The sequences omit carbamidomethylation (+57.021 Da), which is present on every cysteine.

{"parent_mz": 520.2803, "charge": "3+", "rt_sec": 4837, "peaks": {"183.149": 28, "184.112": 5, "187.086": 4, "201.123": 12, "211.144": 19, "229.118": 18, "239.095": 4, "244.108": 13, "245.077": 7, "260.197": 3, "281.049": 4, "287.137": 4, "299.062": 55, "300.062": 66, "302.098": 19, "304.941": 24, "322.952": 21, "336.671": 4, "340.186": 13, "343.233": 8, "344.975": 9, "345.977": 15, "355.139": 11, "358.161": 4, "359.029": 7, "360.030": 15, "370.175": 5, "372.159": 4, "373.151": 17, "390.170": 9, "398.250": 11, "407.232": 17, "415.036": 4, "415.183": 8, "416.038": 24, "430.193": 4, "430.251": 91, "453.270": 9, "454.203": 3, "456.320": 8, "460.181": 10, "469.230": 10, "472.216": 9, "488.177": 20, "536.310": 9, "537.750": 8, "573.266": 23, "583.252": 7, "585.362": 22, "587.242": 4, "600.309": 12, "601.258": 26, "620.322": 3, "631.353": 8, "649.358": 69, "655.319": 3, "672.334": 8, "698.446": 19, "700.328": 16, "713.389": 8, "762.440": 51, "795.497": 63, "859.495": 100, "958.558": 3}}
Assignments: y(2) +IK (260.197) | y(3) +M[Oxidation] (407.232) | y(5) +EI (649.358) | y(6) +L (762.440) | y(7) +P (859.495) | y(7)²⁺ (430.251) | y(8) +V (958.558) | b(2) +LD (229.118) | b(3) +E (358.161) | b(4) +G (415.183) | b(5) +W (601.258) | b(6) +V (700.328) | y(3)-CH4SO (343.233) | y(4)-CH4SO (456.320) | y(5)-CH4SO (585.362) | y(5)-H2O (631.353) | y(6)-CH4SO (698.446) | y(7)-CH4SO (795.497) | y(7)-CH4SO²⁺ (398.250) | b(5)-H2O (583.252) | a(2) (201.123) | a(5) (573.266) | a(6) (672.334) | internal DEG (302.098) | internal PLE (340.186) | internal EGW-H2O (355.139) | internal EIM[Oxidation]-H2O (372.159) | internal EGW (373.151) | internal EIM[Oxidation] (390.170) | internal PLEI (453.270) | internal EGWV (472.216) | internal DEGW (488.177) | internal PLEIM[Oxidation] (600.309) | internal PLEIM[Oxidation]I (713.389)
ID: LDEGWVPLEIM[Oxidation]IK
ID confidence: almost certain
Elemental formula: C72H115N15O21S; Calculated monoisotopic mass: 1557.8113 Da; Precursor error: +5.0 ppm; Explained intensity: 65%; Bond coverage: 9 of 12; Taxon: Homo sapiens

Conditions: Source species: Homo sapiens. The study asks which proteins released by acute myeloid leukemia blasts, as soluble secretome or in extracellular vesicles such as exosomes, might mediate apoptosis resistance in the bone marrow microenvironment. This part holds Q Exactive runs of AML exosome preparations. Conditions of this sample: material: exosomes (extracellular vesicles) from AML blasts; clinical group: acute myeloid leukemia; method: LC-MS/MS, Q Exactive. Peptides were generated by digestion with trypsin. Spectra were acquired by HCD fragmentation.